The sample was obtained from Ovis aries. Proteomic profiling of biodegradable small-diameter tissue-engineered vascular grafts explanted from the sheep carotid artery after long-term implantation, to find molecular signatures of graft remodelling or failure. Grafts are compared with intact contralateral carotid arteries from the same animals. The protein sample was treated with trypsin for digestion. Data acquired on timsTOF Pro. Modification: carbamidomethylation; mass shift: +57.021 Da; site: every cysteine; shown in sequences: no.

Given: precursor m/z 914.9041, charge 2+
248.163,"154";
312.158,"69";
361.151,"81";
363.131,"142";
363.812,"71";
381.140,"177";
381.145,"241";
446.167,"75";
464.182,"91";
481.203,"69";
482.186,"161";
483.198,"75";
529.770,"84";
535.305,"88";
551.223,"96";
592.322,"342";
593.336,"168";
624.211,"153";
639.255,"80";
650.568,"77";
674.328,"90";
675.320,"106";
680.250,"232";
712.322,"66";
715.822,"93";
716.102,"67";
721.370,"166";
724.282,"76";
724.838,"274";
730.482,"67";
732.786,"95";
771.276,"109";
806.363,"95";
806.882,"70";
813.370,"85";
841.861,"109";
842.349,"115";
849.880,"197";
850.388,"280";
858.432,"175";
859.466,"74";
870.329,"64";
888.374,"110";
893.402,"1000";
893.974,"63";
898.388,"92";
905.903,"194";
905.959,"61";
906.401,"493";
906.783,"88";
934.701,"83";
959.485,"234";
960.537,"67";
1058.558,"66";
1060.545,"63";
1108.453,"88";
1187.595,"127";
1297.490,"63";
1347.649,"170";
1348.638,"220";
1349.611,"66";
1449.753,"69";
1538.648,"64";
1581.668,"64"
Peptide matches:
  (+43.01)-SSYTCEVTHEGSTVTK (fairly confident, 90%)
Formula: C74H117N21O31S | Monoisotopic mass: 1827.7945 Da | Intensity explained: 49% | Precursor neutral mass: 1827.794 Da | Residues whose order the peaks leave open: S12-V14
Peaks accounted for: 906.401: parent-NH3++, 592.322: y6, 850.388: y15++ 13C, 724.838: y13++, 959.485: y9, 849.880: y15++, 905.903: parent-H2O++, 381.140: b3, 858.432: y8, 721.370: y7, 482.186: b4, 248.163: y2, 624.211: b5-H2O, 363.131: b3-H2O, 1187.595: y11, 771.276: b6, 841.861: b15++, 732.786: b13-H2O++, 806.363: y14++, 715.822: y13-H2O++, 464.182: b4-H2O, 535.305: y5, 1108.453: b9, 529.770: y10++, 1058.558: y10, 870.329: b7, 1581.668: b14